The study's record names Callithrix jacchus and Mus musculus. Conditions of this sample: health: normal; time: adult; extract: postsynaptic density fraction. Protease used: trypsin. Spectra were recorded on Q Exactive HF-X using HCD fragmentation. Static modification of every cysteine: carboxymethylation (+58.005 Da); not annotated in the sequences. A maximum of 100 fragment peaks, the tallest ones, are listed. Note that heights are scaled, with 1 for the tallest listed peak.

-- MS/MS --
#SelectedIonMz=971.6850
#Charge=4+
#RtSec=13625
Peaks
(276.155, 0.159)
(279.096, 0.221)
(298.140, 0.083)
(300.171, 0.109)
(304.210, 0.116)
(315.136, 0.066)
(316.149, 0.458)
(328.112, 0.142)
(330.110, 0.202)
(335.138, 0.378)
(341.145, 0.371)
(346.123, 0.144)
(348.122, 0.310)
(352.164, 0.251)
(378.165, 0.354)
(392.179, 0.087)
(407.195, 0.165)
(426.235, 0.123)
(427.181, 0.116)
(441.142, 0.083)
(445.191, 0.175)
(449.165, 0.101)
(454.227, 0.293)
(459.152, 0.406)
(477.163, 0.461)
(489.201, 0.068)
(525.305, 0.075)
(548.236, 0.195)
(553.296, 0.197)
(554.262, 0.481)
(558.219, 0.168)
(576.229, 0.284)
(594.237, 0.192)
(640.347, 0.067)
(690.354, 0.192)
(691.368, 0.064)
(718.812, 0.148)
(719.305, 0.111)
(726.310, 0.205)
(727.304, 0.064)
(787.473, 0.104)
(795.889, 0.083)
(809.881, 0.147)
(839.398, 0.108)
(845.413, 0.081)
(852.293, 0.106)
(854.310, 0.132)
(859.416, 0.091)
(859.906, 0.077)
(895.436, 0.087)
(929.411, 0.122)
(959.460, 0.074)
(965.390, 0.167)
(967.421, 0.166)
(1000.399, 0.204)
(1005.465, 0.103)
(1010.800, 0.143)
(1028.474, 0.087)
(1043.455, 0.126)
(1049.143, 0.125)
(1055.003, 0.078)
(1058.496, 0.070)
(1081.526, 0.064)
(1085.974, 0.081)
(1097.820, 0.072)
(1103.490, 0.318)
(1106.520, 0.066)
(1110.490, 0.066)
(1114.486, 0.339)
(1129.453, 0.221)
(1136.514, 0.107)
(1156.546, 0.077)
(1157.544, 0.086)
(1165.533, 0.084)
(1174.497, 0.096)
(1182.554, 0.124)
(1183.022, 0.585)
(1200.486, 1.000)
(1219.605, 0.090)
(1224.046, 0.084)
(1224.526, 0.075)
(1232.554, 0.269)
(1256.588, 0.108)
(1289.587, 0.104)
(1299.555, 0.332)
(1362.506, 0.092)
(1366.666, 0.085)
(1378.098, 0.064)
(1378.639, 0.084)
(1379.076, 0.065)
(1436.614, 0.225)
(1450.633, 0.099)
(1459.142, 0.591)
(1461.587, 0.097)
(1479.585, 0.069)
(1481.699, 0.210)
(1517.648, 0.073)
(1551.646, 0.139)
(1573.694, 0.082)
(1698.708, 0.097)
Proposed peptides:
1. MESEVYDIPENIVHGSGSQLFDHVAECLGDFMEK | 0.99
Chemical formula: C168H251N41O59S3
Cleavages seen: 23 of 33
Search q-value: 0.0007
Observed mass: 3882.711 Da
Order not shown by the fragments: M1-S3, P9-I12, S16-G17, S18-L20, G29-D30, E33-K34
Interpreted peaks:
| m/z | ion |
|---|---|
| 276.155 | y2 |
| 407.195 | y3 |
| 554.262 | y4 |
| 726.310 | y6 |
| 839.398 | y7 |
| 1000.399 | y8 |
| 1129.453 | y9 |
| 1200.486 | y10 |
| 1299.555 | y11 |
| 1436.614 | y12 |
| 718.812 | y12²⁺ |
| 1551.646 | y13 |
| 1698.708 | y14 |
| 1085.974 | y19²⁺ |
| 1114.486 | y20²⁺ |
| 1183.022 | y21²⁺ |
| 1232.554 | y22²⁺ |
| 1459.142 | y26²⁺ |
| 1010.800 | y27³⁺ |
| 1049.143 | y28³⁺ |
| 1103.490 | y29³⁺ |
| 1136.514 | y30³⁺ |
| 348.122 | b3 |
| 477.163 | b4 |
| 576.229 | b5 |
| 854.310 | b7 |
| 929.411 | b17²⁺ |
| 1174.497 | y21-NH3²⁺ |
| 1224.046 | y22-NH3²⁺ |
| 1450.633 | y26-NH3²⁺ |
| 330.110 | b3-H2O |
| 459.152 | b4-H2O |
| 558.219 | b5-H2O |
| 449.165 | a4 |
| 548.236 | a5 |
| 279.096 | int(YD) |
| 298.140 | int(SEV-H2O) |
| 316.149 | int(SEV) |
| 328.112 | int(ESE-H2O) |
| 341.145 | int(PEN) |
| 346.123 | int(ESE) |
| 378.165 | int(VYD) |
| 392.179 | int(EVY) |
| 445.191 | int(ESEV) |
| 454.227 | int(IPEN) |
| 553.296 | int(PENIV) |
| 690.354 | int(PENIVH) |